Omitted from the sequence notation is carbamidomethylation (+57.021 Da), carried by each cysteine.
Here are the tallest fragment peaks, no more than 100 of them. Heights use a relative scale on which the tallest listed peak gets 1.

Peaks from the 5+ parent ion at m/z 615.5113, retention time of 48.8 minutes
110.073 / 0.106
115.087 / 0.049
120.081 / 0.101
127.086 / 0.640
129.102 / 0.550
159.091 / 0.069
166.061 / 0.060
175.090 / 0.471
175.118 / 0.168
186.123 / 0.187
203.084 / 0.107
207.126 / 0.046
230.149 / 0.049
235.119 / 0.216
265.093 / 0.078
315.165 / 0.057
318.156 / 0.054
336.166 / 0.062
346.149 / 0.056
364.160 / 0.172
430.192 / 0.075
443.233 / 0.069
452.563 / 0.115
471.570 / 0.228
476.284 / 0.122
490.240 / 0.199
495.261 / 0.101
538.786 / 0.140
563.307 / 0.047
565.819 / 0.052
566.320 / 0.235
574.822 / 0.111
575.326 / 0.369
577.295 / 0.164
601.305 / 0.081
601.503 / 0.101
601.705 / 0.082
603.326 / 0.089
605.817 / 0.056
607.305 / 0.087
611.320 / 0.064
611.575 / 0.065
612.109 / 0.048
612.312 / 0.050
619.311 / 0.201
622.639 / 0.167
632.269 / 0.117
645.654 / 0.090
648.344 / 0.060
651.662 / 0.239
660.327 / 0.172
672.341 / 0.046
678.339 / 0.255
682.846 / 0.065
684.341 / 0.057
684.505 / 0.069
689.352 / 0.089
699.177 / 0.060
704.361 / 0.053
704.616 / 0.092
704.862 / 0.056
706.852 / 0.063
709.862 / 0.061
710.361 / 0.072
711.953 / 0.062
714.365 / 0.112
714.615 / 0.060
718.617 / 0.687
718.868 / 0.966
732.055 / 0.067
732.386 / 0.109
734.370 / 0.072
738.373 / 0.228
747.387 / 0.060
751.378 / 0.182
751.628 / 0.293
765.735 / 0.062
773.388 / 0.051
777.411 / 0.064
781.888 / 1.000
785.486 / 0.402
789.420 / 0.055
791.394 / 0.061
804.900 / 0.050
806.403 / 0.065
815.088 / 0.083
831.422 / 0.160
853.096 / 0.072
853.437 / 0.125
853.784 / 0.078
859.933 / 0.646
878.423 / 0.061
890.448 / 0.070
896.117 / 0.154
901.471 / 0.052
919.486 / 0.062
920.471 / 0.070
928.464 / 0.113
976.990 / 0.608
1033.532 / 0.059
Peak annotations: y1 +R at 175.118; y3 +WE at 490.240; y4 +I at 603.326; y6 +SV at 789.420; y7 +M at 920.471; y8++ +R at 538.786; y10++ +QD at 660.327; y11++ +V at 709.862; y12++ +G at 738.373; y13++ +S at 781.888; y14++ +V at 831.422; y15++ +G at 859.933; y16++ +H at 928.464; y16+++ at 619.311; y17++ +P at 976.990; y17+++ at 651.662; y18++ +I at 1033.532; y18+++ at 689.352; y19+++ +K at 732.055; y20+++ +T at 765.735; y22+++ +DF at 853.096; y23+++ +E at 896.117; y26^5 +MGK at 601.305; b2 +AM at 203.084; b6 at 632.269; b12++ at 678.339; b12+++ at 452.563; b13++ +G at 706.852; b13+++ at 471.570; b14-H2O++ at 747.387; a2 at 175.090; prec-NH3^5 at 612.109; int GK at 186.123; int PH-CO at 207.126; int TK at 230.149; int PH at 235.119; int GKE at 315.165; int GKED at 430.192; imm H at 110.073; imm F at 120.081; imm W at 159.091; y26^5 M+1 at 601.503; y26^5 M+2 at 601.705; prec-NH3^5 M+1 at 612.312; y11++ M+1 at 710.361; y19+++ M+1 at 732.386; y22+++ M+1 at 853.437
Top candidate: AMGKEDFTKIPHGVSGVQDRMSVIWER (0.99)
Monoisotopic mass: 3072.5273 Da
Backbone bonds with an ion: 22 of 26
Observed mass: 3072.520 Da
Residues the ladder does not order: G3-K4, Q18-D19, S22-V23, W25-E26

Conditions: The sample was obtained from Homo sapiens. Peptides were produced with trypsin as the protease. Method used for fragmentation: HCD.